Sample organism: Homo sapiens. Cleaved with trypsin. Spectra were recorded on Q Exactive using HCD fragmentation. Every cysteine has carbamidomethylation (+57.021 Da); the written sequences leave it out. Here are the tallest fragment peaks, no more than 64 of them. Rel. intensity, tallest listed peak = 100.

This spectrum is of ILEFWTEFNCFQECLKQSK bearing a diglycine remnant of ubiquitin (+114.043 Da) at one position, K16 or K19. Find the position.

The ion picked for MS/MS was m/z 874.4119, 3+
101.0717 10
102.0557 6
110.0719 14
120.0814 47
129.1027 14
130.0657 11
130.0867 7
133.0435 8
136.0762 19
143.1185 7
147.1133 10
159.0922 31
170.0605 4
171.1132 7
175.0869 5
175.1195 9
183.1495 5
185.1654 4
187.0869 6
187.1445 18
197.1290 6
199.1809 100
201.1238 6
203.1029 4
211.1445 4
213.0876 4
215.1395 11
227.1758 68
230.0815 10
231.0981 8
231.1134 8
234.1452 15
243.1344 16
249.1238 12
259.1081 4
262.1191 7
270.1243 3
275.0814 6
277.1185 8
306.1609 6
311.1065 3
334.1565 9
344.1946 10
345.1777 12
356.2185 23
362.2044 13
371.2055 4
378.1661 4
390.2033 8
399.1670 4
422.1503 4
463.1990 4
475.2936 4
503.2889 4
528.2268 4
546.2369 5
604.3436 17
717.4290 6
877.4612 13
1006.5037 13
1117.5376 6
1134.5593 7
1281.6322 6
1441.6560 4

K16, not K19, is consistent with y1 at 147.1133, y2 at 234.1452 and y3 at 362.2044. The peptide is ILEFWTEFNCFQECLK(gg)QSK; the site is K16.

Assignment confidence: 99%
Ions assigned: imm. Q = 101.07, imm. E = 102.06, imm. F = 120.08, y1-H2O = 129.10, y1-NH3 = 130.09, imm. C(cam) = 133.04, y1 = 147.11, imm. W = 159.09, a2 = 199.18, internal TE-CO = 203.10, internal TE-H2O = 213.09, internal LE-CO = 215.14, b2 = 227.18, internal TE = 231.10, y2 = 234.15, internal LE = 243.13, internal EF-CO = 249.12, internal EF-H2O = 259.11, internal FN = 262.12, internal NC = 275.08, internal EF = 277.12, internal FW-CO = 306.16, internal FW = 334.16, y3-H2O = 344.19, y3-NH3 = 345.18, b3 = 356.22, y3 = 362.20, internal K(gg)Q = 371.21, internal TEF = 378.17, internal LEF = 390.20, internal FNC = 422.15, internal EFW = 463.20, a4 = 475.29, b4 = 503.29, y4 = 604.34, y5 = 717.43, y6 = 877.46, y7 = 1006.50, y8-NH3 = 1117.54, y8 = 1134.56, y9 = 1281.63, y10 = 1441.66